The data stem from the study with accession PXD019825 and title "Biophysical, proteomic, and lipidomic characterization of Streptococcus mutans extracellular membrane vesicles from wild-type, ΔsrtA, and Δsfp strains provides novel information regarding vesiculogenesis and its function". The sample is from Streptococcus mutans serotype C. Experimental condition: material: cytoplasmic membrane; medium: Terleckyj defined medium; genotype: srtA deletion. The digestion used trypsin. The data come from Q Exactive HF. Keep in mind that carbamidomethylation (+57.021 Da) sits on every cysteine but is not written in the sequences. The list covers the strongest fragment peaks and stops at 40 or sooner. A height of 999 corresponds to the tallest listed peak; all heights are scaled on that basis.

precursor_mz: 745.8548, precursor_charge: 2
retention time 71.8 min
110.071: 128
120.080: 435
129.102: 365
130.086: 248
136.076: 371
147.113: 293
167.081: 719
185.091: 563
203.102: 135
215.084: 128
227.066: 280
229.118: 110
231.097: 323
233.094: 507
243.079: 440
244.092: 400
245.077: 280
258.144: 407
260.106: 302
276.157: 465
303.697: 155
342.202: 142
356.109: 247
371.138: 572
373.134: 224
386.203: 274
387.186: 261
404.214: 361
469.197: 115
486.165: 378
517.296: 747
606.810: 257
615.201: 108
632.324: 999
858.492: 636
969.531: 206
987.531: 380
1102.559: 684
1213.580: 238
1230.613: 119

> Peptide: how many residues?
Residue count: 12.

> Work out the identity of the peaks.
129.102	y1-H2O
130.086	y1-NH3
147.113	y1
227.066	internal DE-H2O
229.118	internal LD
233.094	a2
243.079	b2-H2O
244.092	internal QD
245.077	internal DE
258.144	y2-H2O
260.106	internal MQ
276.157	y2
342.202	internal LLD
371.138	b3-H2O
373.134	internal QDE
386.203	y3-H2O
387.186	y3-NH3
404.214	y3
486.165	b4-H2O
517.296	y4
606.810	y10-H2O²⁺
615.201	b5-H2O
632.324	y5
858.492	y7
969.531	y8-H2O
987.531	y8
1102.559	y9
1213.580	y10-NH3
1230.613	y10

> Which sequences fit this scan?
  EMQDELLDLQEK	99%

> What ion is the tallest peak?
m/z 632.324 is identified as y5, representing the last 5 residues (DLQEK), charge 1+.

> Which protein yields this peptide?
Quaternary amine transport ATP-binding protein (IGS65_002935, A0AAX1K3U8), residues 201 to 212.

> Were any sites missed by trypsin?
Missed cleavages: none.

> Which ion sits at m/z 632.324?
The peak at m/z 632.324 belongs to y5, i.e. the last 5 residues (DLQEK), charge 1+.